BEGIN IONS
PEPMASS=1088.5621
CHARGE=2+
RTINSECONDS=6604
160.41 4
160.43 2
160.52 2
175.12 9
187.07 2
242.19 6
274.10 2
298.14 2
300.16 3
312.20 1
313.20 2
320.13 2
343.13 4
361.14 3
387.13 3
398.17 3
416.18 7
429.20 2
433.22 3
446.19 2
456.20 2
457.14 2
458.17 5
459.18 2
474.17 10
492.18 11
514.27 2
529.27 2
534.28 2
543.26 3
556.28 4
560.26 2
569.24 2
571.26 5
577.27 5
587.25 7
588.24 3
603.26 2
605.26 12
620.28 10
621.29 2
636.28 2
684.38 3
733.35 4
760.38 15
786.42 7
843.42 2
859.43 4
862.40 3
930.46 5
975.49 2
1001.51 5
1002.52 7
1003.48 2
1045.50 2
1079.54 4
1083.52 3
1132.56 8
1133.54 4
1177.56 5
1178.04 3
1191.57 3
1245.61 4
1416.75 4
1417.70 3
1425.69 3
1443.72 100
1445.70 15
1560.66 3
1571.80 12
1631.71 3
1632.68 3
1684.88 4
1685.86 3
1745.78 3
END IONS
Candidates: {"GDTSMLKPTLMAAVPEIMDR": "secure, 99%"}
PTMs: none | Chemical formula: C92H158N24O30S3 | Theoretical neutral mass: 2175.0738 Da | Precursor mass error: +16.5 ppm | Share of listed intensity explained: 59% | Bond coverage: 12 of 19 | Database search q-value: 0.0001 | Source protein: Fatty acid CoA ligase Acsl3 (ACSL3, O95573) | Residues: 370-389 | Taxon: Homo sapiens
Fragment matches: 175.12 = y1, 274.10 = b3, 320.13 = TSM internal, 343.13 = b4-18, 433.22 = TSML internal, 474.17 = b5-18, 492.18 = b5, 514.27 = b10-17(2+), 534.28 = y4, 577.27 = a6, 587.25 = b6-18, 605.26 = b6, 733.35 = b7, 760.38 = y6, 786.42 = y14(2+), 859.43 = y7, 930.46 = y8, 1001.51 = y9, 1002.52 = y18(2+), 1079.54 = parent-18(2+), 1132.56 = y10, 1443.72 = y13, 1571.80 = y14, 1684.88 = y15

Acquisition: Organism(s): Homo sapiens. Recorded for this sample: strain: HK-2; material: cells. Protease for the digest: trypsin. Run on Q Exactive, fragmented with HCD.